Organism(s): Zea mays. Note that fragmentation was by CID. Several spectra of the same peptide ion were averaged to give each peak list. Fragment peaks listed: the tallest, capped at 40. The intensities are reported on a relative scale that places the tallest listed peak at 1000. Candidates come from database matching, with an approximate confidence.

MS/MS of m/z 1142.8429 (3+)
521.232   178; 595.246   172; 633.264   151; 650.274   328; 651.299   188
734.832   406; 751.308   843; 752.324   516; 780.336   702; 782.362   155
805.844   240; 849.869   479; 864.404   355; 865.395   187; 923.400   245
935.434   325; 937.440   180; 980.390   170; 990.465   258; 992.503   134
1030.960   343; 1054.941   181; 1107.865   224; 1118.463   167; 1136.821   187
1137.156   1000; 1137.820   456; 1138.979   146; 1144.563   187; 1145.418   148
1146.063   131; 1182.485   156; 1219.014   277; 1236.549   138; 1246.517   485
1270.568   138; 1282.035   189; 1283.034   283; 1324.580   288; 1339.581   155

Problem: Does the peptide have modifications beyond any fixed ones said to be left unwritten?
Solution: Yes, list carbamidomethylation on C10.

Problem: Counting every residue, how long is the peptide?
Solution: It contains 29 residues.

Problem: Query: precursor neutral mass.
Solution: A neutral mass of 3425.507 Da follows from (m/z − 1.00728) × 3.

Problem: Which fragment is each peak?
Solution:
521.232,y4
650.274,y5
751.308,y6
864.404,y7
935.434,y8
865.395,y14^2
1030.960,y17^2
1138.979,y19^2
1219.014,y20^2
651.299,b6
780.336,b7
990.465,b9
805.844,b14^2
980.390,b17^2
1118.463,b19^2
1182.485,b20^2
1246.517,b21^2
1282.035,b22^2
633.264,y5-NH3
1136.821,precursor-H2O^3
1137.156,precursor-NH3^3
752.324,y6 iso1

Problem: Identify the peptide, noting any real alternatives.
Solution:
  LHDVADEPIC(cam)TDPFSFDFEQQALTEDQMK - near certain

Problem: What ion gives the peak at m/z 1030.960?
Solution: m/z 1030.960: y17^2, the last 17 residues (PFSFDFEQQALTEDQMK), charge 2+.

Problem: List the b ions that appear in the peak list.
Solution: b6, b7, b9, b14, b17, b19, b20, b21 and b22.

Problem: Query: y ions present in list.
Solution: y4, y5, y6, y7, y8, y14, y17, y19 and y20.

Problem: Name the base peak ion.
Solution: The ion at m/z 1137.156 is precursor-NH3^3, corresponding to the whole peptide after loss of ammonia.